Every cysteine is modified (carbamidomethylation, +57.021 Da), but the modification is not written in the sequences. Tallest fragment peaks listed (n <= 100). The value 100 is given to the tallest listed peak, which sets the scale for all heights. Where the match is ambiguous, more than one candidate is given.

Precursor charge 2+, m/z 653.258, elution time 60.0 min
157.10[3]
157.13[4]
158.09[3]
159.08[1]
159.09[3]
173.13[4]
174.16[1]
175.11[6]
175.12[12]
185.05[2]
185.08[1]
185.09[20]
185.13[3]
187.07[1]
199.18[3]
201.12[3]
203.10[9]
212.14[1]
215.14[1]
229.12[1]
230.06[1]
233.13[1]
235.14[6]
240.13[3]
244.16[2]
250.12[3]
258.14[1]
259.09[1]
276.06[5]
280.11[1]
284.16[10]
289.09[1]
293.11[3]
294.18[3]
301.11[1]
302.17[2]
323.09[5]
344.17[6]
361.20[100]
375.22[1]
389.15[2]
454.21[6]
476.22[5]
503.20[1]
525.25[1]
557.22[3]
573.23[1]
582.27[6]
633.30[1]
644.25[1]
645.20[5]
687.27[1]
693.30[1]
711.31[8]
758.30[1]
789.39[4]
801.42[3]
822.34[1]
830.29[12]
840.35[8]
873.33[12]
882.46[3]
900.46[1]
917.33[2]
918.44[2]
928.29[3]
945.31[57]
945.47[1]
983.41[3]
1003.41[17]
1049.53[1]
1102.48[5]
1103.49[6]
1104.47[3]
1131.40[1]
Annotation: nothing assigned
Rank 1: unassigned

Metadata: Proteolysis: trypsin. The instrument was Q Exactive, and the fragmentation method was HCD.